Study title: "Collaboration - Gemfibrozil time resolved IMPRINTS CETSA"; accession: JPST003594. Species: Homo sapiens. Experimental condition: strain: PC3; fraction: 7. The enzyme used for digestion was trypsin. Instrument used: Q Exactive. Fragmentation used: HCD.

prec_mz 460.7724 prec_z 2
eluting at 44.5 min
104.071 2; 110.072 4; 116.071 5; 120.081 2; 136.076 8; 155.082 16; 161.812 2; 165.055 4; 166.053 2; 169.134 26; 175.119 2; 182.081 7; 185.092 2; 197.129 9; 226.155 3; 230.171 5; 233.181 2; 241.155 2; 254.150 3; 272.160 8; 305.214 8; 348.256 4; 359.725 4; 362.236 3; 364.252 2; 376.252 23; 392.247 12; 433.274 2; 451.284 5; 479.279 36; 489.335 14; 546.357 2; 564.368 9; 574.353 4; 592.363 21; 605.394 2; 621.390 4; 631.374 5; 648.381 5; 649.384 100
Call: [TMTpro]-SSLGPVG [0.80]; alternatively another sequence or form [0.20]
Measured neutral mass: 919.530 Da
Labelled peaks:
| m/z | ion |
|---|---|
| 272.16 | y3 +PVG |
| 392.25 | b1 +[TMTpro]-S |
| 479.28 | b2 +S |
| 592.36 | b3 +L |
| 649.38 | b4 +G |
| 254.15 | y3-H2O |
| 574.35 | b3-H2O |
| 631.37 | b4-H2O |
| 364.25 | a1 |
| 451.28 | a2 |
| 564.37 | a3 |
| 621.39 | a4 |
| 155.08 | int. GP |
| 169.13 | int. PV-CO |
| 197.13 | int. PV |
| 305.21 | intact tag |